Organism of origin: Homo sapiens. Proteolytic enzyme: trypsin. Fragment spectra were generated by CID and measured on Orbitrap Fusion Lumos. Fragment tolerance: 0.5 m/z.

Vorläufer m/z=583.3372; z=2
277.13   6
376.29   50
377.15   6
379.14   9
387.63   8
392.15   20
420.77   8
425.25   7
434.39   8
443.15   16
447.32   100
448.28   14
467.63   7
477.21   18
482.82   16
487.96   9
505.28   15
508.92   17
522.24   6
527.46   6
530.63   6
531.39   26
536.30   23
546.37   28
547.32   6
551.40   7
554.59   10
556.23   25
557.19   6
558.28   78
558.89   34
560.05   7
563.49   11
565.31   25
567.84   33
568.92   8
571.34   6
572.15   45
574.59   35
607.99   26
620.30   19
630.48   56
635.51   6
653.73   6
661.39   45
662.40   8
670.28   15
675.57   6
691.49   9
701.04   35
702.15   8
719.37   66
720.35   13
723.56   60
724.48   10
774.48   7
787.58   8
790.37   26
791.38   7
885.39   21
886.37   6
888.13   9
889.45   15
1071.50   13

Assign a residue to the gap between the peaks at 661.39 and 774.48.
Subtraction gives 113.09, which matches the residue mass of leucine or isoleucine (L/I) (113.08).

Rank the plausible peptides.
LYDIDVAK[TMT6plex] (very strong, 99%)

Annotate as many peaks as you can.
y1	376.29
y2	447.32
y3	546.37
y4	661.39
y5	774.48
y6	889.45
b2	277.13
b3	392.15
b4	505.28
b5	620.30
b6	719.37
b7	790.37
parent-H2O^2	574.59
y1 M+1	377.15
y2 M+1	448.28
y3 M+1	547.32
y4 M+1	662.40
b6 M+1	720.35
b7 M+1	791.38

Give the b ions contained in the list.
b2, b3, b4, b5, b6 and b7.